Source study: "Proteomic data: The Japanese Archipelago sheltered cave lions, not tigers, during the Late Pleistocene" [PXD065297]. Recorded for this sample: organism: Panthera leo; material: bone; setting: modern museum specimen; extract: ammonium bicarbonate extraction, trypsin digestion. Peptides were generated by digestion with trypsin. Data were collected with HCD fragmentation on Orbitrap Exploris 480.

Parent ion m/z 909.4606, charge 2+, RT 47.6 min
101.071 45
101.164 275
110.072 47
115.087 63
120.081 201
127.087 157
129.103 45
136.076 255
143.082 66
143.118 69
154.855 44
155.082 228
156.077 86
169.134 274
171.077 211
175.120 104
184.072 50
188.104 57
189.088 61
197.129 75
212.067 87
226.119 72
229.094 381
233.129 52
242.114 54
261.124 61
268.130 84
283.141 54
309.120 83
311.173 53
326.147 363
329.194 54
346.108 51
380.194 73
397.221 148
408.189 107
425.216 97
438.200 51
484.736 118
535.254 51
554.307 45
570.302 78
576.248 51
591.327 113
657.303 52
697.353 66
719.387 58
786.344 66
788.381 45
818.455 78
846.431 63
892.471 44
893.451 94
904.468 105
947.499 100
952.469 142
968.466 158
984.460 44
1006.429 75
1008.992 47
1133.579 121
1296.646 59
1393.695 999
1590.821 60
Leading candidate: NNPVPYWEVQPATFR
How sure: 99%
Not ruled out: -
Mods: none; Chemical formula: C85H120N22O23; Precursor mass error: +9.3 ppm; Bond coverage: 10 of 14; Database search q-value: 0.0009; Neutral mass: 1816.907 Da; Termini: one end was not made by the enzyme; Stretches of unproven order: P11-F14
Peak identities: Imm-Q 101.071, Imm-F 120.081, Imm-Y 136.076, internal-PV-CO 169.134, y1 175.120, internal-PV 197.129, b2-NH3 212.067, internal-QP 226.119, b2 229.094, internal-PY-CO 233.129, internal-PY 261.124, b3-NH3 309.120, internal-NPV 311.173, b3 326.147, a4 397.221, b4-NH3 408.189, b4 425.216, internal-PYWE 576.248, y5 591.327, y11^2 697.353, y6 719.387, y7 818.455, y8 947.499, y9 1133.579, y10 1296.646, y11 1393.695